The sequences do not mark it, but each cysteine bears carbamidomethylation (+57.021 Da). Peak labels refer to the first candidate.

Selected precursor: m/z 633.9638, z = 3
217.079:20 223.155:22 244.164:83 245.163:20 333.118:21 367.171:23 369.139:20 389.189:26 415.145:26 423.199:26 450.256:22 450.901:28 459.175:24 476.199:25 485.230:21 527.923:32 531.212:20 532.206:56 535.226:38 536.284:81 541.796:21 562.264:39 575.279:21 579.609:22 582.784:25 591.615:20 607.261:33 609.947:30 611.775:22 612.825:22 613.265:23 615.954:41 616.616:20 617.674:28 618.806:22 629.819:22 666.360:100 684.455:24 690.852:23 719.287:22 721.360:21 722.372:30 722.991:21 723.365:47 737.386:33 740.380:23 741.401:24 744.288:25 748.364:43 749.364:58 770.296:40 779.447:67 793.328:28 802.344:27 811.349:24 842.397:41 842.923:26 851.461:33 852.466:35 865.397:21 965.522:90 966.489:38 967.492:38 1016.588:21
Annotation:
666.360 y6
965.522 y8
244.164 y2
779.447 y7
748.364 y13++
842.397 y15++
423.199 GLHD internal
690.852 y12++
217.079 b2
Best hit: ESSTDDSNVWIGLHDPK, 90%
Mods: none
Explained intensity: 24%
Bonds covered: 7 of 16
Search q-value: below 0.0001
From protein: Lithostathine-1-beta (REG1B, P48304)
Position in protein: 90-106
Species: Homo sapiens

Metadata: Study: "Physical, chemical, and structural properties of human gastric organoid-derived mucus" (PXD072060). Species in the dataset: Homo sapiens and Sus scrofa domesticus. The enzyme used for digestion was trypsin. Instrument | Bruker Daltonics timsTOF series.